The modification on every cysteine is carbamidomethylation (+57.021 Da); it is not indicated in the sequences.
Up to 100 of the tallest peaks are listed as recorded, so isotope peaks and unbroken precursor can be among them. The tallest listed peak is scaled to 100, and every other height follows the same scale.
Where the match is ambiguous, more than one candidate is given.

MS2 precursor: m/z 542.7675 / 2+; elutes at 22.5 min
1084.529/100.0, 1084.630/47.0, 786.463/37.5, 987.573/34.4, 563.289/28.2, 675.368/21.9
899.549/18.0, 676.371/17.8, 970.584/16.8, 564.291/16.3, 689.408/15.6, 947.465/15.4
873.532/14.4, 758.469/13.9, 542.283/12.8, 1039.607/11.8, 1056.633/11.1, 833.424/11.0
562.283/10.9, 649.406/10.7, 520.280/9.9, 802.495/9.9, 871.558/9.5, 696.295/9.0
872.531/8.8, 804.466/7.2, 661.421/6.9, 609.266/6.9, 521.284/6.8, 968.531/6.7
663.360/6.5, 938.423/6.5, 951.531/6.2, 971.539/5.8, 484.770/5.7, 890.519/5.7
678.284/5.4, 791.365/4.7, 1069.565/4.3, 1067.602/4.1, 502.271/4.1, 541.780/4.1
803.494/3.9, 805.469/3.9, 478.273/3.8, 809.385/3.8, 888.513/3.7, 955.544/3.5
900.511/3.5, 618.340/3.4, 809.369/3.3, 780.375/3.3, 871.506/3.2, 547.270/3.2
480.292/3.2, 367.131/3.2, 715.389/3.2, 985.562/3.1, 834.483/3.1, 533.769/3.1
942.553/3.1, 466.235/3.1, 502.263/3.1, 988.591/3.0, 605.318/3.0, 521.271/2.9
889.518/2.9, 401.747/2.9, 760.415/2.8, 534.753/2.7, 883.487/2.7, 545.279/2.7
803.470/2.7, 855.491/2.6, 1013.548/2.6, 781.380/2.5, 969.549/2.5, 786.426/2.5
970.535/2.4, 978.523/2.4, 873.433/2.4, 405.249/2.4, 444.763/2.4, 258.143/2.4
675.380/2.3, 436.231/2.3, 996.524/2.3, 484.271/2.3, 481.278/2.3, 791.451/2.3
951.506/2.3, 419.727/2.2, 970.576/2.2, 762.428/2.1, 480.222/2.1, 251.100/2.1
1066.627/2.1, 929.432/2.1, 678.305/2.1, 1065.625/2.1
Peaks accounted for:
y2-H2O: 258.143
b3: 367.131
b4: 480.222
precursor-H2O^2+: 533.769
y5: 605.318
b5: 609.266
b6-H2O: 678.284
b6: 696.295
b7-H2O: 791.365
b7: 809.385
y7: 833.424
b8: 938.423
y8: 947.465
precursor: 1084.529
Shortlist:
  HNDIESLEK [highly likely, 90%]
Mods: none
Calculated monoisotopic mass: 1083.5197 Da
Matched intensity: 23%
Bonds covered: 8 of 8
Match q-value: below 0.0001
Neutral mass: 1083.520 Da
Stretches of unproven order: none

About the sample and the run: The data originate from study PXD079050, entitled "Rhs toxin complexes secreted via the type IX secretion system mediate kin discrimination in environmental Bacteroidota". Origin (species): Chryseobacterium nematophagum. Sample details: material: culture supernatant (secreted proteins); genotype: wild type; time: overnight culture; extract: TCA precipitation. The proteins underwent trypsin digestion. Note that the instrument was timsTOF HT.